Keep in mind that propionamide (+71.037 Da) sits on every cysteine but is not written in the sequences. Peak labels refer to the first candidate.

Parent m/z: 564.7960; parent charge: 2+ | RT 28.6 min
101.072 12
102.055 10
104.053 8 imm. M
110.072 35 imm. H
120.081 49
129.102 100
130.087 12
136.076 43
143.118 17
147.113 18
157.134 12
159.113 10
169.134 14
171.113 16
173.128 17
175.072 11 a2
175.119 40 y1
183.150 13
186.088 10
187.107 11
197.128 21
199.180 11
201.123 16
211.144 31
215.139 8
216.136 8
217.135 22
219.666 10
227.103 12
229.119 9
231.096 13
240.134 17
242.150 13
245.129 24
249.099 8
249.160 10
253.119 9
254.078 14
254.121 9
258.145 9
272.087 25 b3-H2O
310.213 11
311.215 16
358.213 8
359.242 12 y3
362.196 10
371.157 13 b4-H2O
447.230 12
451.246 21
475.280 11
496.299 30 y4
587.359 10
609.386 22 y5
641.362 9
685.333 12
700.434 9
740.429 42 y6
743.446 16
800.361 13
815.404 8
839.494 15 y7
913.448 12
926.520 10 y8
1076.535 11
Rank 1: DSSVMLHLAR
Assignment confidence: 99%
Calculated mass: 1127.5757 Da; Precursor error: +1.5 ppm; Intensity explained: 24%; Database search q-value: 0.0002; Precursor neutral mass: 1127.577 Da

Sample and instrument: Enzyme: trypsin. Which instrument? Q Exactive.